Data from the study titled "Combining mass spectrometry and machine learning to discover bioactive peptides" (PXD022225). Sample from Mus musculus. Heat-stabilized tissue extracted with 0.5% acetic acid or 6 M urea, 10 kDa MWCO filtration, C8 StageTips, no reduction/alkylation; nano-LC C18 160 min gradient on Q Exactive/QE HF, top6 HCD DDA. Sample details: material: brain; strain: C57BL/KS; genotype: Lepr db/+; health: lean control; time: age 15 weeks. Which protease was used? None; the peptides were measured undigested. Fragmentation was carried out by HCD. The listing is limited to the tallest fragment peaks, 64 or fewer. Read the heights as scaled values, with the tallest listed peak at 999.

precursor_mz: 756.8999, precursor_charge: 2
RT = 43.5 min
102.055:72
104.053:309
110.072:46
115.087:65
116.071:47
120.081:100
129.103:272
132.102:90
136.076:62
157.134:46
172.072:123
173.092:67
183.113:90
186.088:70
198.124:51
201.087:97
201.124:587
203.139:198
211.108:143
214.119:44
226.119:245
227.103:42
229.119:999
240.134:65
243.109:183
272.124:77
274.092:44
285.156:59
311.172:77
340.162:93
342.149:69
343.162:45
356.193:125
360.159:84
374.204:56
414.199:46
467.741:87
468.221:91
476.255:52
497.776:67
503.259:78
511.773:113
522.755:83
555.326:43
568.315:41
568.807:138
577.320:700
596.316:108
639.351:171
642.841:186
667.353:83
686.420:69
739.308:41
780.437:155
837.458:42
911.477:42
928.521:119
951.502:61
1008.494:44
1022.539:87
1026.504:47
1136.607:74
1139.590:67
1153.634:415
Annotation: 132.102 y1 +L, 203.139 y2 +A, 374.204 y4 +GN, 686.420 y7 +KAI, 928.521 y9 +NQ, 1153.634 y11 +PQ, 577.320 y11²⁺, 642.841 y12²⁺ +M, 229.119 b2 +EV, 360.159 b3 +M, 1026.504 b9, 1139.590 b10 +I, 356.193 y4-H2O, 1136.607 y11-NH3, 568.807 y11-NH3²⁺, 211.108 b2-H2O, 342.149 b3-H2O, 1008.494 b9-H2O, 102.055 a1, 201.124 a2, 172.072 GN internal, 186.088 NA internal, 198.124 PQ-CO internal, 226.119 PQ internal, 243.109 QN internal, 285.156 IGN internal, 340.162 PQN internal, 468.221 PQNQ internal, 596.316 PQNQK internal, 667.353 PQNQKA internal, 104.053 imm M
First choice: EVMPQNQKAIGNAL (near certain)
Theoretical neutral mass: 1511.7766 Da
Intensity explained: 70%
Backbone bonds with an ion: 8 of 13
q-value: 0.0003
Taxon: Mus musculus
Order taken from the database: E1-V2, P4-Q5, N6-Q7, K8-A9, G11-N12